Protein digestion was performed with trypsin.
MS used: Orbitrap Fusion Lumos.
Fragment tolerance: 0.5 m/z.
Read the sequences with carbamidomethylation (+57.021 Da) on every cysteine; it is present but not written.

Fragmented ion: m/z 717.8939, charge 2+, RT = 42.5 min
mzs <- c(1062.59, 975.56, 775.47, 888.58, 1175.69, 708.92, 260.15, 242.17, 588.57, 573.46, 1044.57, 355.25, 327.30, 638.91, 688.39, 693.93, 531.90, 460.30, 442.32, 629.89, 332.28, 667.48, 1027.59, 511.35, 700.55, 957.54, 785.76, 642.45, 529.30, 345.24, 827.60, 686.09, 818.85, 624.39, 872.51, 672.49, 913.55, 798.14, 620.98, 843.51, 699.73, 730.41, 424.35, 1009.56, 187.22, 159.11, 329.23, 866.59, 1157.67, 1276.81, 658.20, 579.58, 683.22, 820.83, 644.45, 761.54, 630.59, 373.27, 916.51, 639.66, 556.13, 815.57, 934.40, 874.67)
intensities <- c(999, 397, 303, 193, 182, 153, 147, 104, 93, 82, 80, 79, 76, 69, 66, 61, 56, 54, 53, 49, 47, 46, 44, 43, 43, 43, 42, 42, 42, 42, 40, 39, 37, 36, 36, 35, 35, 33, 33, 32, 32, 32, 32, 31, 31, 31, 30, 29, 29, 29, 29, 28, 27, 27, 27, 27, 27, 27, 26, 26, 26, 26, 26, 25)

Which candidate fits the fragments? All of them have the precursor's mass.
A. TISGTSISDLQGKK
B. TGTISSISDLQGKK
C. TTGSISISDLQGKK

Answer: B, TGTISSISDLQGKK. Matching the b and y ions to the spectrum gives 9 for A, 18 for B and 12 for C.

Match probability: 99%
Peak labels:
| m/z | ion |
|---|---|
| 159.11 | b2 |
| 242.17 | b3-H2O |
| 260.15 | b3 |
| 332.28 | y3 |
| 345.24 | a4 |
| 355.25 | b4-H2O |
| 373.27 | b4 |
| 529.30 | b6-H2O |
| 531.90 | y10²⁺ |
| 573.46 | y5 |
| 588.57 | y11²⁺ |
| 638.91 | y12²⁺ |
| 642.45 | b7-H2O |
| 667.48 | y13²⁺ |
| 688.39 | y6 |
| 708.92 | precursor-H2O²⁺ |
| 775.47 | y7 |
| 888.58 | y8 |
| 975.56 | y9 |
| 1044.57 | y10-H2O |
| 1062.59 | y10 |
| 1157.67 | y11-H2O |
| 1175.69 | y11 |
| 1276.81 | y12 |